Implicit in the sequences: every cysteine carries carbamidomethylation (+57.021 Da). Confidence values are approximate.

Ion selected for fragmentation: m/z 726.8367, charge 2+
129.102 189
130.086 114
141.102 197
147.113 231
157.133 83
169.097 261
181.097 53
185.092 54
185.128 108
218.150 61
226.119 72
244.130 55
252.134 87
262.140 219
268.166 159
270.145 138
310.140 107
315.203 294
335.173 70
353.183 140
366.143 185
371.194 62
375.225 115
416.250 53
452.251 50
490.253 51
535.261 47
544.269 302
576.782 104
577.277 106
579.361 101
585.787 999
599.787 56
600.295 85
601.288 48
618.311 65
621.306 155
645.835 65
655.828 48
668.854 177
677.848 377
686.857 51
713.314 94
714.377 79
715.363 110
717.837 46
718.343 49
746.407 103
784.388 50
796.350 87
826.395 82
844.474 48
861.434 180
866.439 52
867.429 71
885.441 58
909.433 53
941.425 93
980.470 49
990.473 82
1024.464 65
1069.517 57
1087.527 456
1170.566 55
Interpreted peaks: 147.113 y1 +K; 262.140 y2 +D; 375.225 y3 +I; 490.253 y4 +D; 618.311 y5 +Q; 746.407 y6 +K; 861.434 y7 +D; 990.473 y8 +E; 1087.527 y9 +P; 544.269 y9++; 185.128 b2 +LA; 366.143 b3 +T(ph); 129.102 y1-H2O; 130.086 y1-NH3; 244.130 y2-H2O; 600.295 y5-H2O; 601.288 y5-NH3; 1069.517 y9-H2O; 535.261 y9-H2O++; 1170.566 y10-H3PO4; 585.787 y10-H3PO4++; 621.306 y11-H3PO4++; 268.166 b3-H3PO4; 980.470 b9-H3PO4; 157.133 a2; 677.848 prec-H3PO4++; 717.837 prec-H2O++; 713.314 int(PEDKQD); 718.343 prec-H2O++ iso1
Ranked matches:
1. LAT(ph)PEDKQDIDK: 0.99
Chemical formula: C58H98N15O26P
Mass error: +3.0 ppm
Matched intensity: 59%
Backbone bonds with an ion: 10 of 11
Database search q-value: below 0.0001
Protein: Septin-5 (Septin5, Q9Z2Q6)
Observed mass: 1451.659 Da
Order not fixed by the main ion series: L1-A2

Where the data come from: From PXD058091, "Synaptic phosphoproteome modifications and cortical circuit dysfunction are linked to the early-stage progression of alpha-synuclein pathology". Taxon: Mus musculus. Recorded for this sample: strain: C57; material: sensorimotor cortex homogenate; treatment: monomeric alpha-synuclein (control); time: 3 months post-injection; extract: phosphopeptide enrichment (PolyMAC). The proteins underwent trypsin digestion. Fragmentation was carried out by HCD, with Orbitrap Fusion Lumos as the instrument.